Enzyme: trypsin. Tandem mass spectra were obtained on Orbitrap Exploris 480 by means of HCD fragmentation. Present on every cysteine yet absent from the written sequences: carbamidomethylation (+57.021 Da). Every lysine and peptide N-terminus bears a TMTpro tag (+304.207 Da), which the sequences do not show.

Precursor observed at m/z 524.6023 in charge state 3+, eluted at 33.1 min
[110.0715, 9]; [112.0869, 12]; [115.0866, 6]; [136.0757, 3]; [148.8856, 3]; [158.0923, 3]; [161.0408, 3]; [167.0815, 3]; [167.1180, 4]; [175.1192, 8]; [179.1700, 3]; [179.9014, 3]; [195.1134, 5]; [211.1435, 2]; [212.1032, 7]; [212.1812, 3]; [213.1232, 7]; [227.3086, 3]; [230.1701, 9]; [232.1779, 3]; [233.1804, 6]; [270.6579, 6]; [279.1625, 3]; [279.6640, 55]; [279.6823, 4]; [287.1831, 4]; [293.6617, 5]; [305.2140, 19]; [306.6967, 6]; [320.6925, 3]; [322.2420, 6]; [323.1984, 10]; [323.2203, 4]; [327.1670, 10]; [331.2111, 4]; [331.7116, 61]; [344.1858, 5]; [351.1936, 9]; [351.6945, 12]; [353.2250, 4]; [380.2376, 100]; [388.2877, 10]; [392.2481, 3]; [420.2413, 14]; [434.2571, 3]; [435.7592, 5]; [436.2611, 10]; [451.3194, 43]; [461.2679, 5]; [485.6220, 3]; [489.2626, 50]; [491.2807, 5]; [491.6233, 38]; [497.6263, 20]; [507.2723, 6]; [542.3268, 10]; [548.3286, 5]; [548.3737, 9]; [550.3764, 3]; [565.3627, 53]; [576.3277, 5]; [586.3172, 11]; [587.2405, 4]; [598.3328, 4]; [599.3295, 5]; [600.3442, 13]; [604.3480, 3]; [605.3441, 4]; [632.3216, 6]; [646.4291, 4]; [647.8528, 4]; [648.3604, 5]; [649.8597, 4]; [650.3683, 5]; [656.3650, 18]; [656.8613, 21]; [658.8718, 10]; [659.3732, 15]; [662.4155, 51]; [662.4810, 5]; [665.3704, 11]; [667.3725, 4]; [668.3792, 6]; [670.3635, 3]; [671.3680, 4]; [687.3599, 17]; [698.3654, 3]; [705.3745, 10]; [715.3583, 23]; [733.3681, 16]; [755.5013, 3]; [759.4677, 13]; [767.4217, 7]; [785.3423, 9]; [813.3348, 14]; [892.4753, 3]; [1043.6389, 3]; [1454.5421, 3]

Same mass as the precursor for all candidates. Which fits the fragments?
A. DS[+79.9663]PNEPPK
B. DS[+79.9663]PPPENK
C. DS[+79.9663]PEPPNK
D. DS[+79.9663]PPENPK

C - DS[+79.9663]PEPPNK. The matched b and y ions number 5 for A, 4 for B, 9 for C and 6 for D.

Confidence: 99%
Peak identities: {"167.1180": "int(PP-CO)", "195.1134": "int(PP)", "212.1032": "int(PN)", "305.2140": "intact tag", "323.1984": "y3-NH3(2+)", "331.7116": "y3(2+)", "380.2376": "y4(2+)", "392.2481": "a1", "420.2413": "b1", "451.3194": "y1", "489.2626": "b2-H3PO4", "565.3627": "y2", "586.3172": "b3-H3PO4", "587.2405": "b2", "662.4155": "y3", "715.3583": "b4-H3PO4", "759.4677": "y4", "785.3423": "a4", "813.3348": "b4"}